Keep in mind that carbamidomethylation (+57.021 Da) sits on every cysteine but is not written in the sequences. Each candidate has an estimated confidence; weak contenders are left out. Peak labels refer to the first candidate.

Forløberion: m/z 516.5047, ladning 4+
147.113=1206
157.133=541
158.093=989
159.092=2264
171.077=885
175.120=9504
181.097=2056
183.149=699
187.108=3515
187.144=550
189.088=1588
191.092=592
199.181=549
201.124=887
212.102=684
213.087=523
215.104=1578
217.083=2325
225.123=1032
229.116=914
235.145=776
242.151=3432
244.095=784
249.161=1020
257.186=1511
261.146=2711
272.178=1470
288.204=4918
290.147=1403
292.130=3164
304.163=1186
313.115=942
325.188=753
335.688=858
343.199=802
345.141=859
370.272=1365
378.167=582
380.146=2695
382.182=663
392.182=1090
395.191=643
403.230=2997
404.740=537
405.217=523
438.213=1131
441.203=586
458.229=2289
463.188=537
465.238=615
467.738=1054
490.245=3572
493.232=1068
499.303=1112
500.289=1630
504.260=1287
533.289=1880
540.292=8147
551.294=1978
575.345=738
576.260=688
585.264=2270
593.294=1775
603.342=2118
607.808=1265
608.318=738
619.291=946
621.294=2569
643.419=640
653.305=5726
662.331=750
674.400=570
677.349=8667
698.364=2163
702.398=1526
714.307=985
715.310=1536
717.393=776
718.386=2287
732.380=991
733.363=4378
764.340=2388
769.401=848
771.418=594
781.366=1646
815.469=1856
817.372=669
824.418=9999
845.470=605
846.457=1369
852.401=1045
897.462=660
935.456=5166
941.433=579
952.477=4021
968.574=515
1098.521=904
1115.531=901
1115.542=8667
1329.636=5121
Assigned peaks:
175.12	y_1
290.15	y_2
403.23	y_3
540.29	y_4
677.35	y_5
824.42	y_6
952.48	y_7
1115.54	y_8
607.81	y_9²⁺
1329.64	y_10
242.15	b_2
343.20	b_3
458.23	b_4
621.29	b_5
158.09	y_1-NH3
935.46	y_7-NH3
467.74	y_7-H2O²⁺
1098.52	y_8-NH3
852.40	y_13-NH3²⁺
225.12	b_2-NH3
325.19	b_3-H2O
441.20	b_4-NH3
593.29	a_5
187.11	int. DV-CO
189.09	int. TD-CO
215.10	int. DV
217.08	int. TD
292.13	int. YQ
345.14	int. QTD
378.17	int. DVY
380.15	int. TDY
392.18	int. DYI
493.23	int. TDYI
576.26	int. YQFH
Candidate sequences:
1. LQTDYIDVYQFHHIDR	confident, 99%
Modified residues: none | Theoretical neutral mass: 2061.9908 Da | Error: -0.6 ppm | Matched intensity: 54% | Protein: General stress protein 69 (yhdN5, A0ABY3Z0L2) | Position in protein: 119-134 | Protein's organism: Streptomyces rimosus | Precursor neutral mass: 2061.990 Da

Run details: The sample was prepared from Streptomyces rimosus subsp. rimosus. enzyme=trypsin. Instrument = Q Exactive HF. Fragments with a clear isotope pattern were recalculated as singly charged ions.